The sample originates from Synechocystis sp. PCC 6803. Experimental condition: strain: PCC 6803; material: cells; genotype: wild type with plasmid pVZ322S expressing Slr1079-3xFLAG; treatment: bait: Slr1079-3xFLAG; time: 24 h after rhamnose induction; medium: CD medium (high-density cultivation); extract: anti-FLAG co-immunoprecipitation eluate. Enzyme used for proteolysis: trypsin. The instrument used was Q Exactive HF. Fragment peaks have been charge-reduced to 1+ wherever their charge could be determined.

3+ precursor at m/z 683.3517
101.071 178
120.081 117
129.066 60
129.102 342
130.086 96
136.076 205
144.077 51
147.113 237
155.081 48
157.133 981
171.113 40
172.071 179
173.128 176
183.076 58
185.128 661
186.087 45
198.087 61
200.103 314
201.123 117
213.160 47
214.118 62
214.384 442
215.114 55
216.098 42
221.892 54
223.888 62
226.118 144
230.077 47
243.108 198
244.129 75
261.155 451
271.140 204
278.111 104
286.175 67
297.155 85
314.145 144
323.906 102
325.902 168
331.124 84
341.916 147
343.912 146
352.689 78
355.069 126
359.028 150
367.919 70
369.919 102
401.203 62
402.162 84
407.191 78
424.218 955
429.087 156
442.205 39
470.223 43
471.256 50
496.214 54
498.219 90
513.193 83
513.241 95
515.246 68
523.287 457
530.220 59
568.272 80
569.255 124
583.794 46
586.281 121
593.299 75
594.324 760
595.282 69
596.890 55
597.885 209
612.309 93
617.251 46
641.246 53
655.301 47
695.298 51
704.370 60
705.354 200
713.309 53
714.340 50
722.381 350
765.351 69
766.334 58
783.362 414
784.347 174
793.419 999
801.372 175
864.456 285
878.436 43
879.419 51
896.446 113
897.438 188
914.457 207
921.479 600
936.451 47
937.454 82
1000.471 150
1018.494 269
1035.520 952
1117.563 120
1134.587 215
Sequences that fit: {"ALTDNAQSLVNGAAQAVYNK": "99%"}
Elemental formula: C87H142N26O31
Theoretical neutral mass: 2047.0334 Da
Error: -0.1 ppm
Intensity explained: 76%
Bond coverage: 18 of 19
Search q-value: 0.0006
Protein: C-phycocyanin alpha subunit (cpcA, Q54715)
Fragment ions: 147.113 (y1+ +K); 261.155 (y2+ +N); 424.218 (y3+ +Y); 523.287 (y4+ +V); 594.324 (y5+ +A); 722.381 (y6+ +Q); 793.419 (y7+ +A); 864.456 (y8+ +A); 921.479 (y9+ +G); 1035.520 (y10+ +N); 1134.587 (y11+ +V); 185.128 (b2+ +AL); 286.175 (b3+ +T); 401.203 (b4+ +D); 515.246 (b5+ +N); 586.281 (b6+ +A); 714.340 (b7+ +Q); 801.372 (b8+ +S); 914.457 (b9+ +L); 129.102 (y1-H2O+); 130.086 (y1-NH3+); 244.129 (y2-NH3+); 407.191 (y3-NH3+); 705.354 (y6-NH3+); 1018.494 (y10-NH3+); 1117.563 (y11-NH3+); 498.219 (b5-NH3+); 568.272 (b6-H2O+); 569.255 (b6-NH3+); 783.362 (b8-H2O+); 784.347 (b8-NH3+); 896.446 (b9-H2O+); 157.133 (a2+); 129.066 (GA internal); 144.077 (NG-CO internal); 171.113 (AV internal); 172.071 (NG internal); 173.128 (SL-CO internal); 186.087 (NA internal); 198.087 (QS-H2O internal); 200.103 (AQ internal); 201.123 (SL internal); 213.160 (LV internal); 214.118 (VN internal); 216.098 (QS internal); 230.077 (DN internal); 243.108 (NGA internal); 271.140 (VNG internal); 278.111 (YN internal); 314.145 (NAQ internal); 331.124 (TDN internal); 402.162 (TDNA internal); 101.071 (Q immonium); 136.076 (Y immonium)